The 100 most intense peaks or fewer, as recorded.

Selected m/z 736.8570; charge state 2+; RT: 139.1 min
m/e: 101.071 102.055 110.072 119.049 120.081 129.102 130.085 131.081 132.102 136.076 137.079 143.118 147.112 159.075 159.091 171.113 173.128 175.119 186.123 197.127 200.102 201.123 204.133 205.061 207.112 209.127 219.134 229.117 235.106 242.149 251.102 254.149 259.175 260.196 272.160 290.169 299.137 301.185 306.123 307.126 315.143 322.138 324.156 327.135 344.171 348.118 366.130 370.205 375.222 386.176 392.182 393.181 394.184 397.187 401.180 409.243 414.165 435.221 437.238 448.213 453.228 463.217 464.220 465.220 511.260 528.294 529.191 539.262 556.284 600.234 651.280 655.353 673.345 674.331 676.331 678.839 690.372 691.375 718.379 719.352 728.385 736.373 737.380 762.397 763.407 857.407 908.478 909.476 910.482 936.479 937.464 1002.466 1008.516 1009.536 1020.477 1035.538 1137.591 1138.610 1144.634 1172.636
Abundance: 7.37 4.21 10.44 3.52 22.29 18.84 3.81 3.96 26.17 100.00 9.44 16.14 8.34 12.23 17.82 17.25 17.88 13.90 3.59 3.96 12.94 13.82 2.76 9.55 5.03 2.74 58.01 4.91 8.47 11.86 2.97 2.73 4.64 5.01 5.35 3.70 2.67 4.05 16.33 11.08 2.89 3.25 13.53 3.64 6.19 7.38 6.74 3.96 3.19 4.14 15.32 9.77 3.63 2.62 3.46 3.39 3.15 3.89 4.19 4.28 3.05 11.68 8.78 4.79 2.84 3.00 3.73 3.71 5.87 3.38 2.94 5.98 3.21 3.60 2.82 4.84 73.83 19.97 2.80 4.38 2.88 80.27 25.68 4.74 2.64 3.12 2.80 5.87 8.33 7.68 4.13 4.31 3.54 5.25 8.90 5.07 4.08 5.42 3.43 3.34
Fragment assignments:
132.10	y1 +L
219.13	y2 +S
290.17	y3 +A
453.23	y4 +Y
171.11	b2 +GL
242.15	b3 +A
370.21	b4 +Q
556.28	b5 +W
655.35	b6 +V
857.41	b8 +DS
1020.48	b9 +Y
201.12	y2-18
272.16	y3-18
435.22	y4-18
539.26	b5-17
1002.47	b9-18
143.12	a2
528.29	a5
322.14	internal YAS
348.12	internal DSY-18
366.13	internal DSY
401.18	internal WVD
414.17	internal SYY
529.19	internal DSYY
101.07	imm. Q
136.08	imm. Y
159.09	imm. W
137.08	imm. Y M+1
Top hit: GLAQWVDSYYASL, 0.99
Mods: none | Monoisotopic mass: 1471.6983 Da | Matched intensity: 37% | Protein: A-kinase anchor protein 1, mitochondrial (Akap1, O08715) | Position in protein: 845-857 | Stretches of unproven order: G1-L2, D7-S8

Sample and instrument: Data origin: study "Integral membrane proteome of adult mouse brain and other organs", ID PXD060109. The sample analysed here came from Mus musculus. The sample: genotype: wild type; material: heart; extract: integral membrane fraction (carbonate-extracted); time: adult. Proteolytic enzyme: trypsin.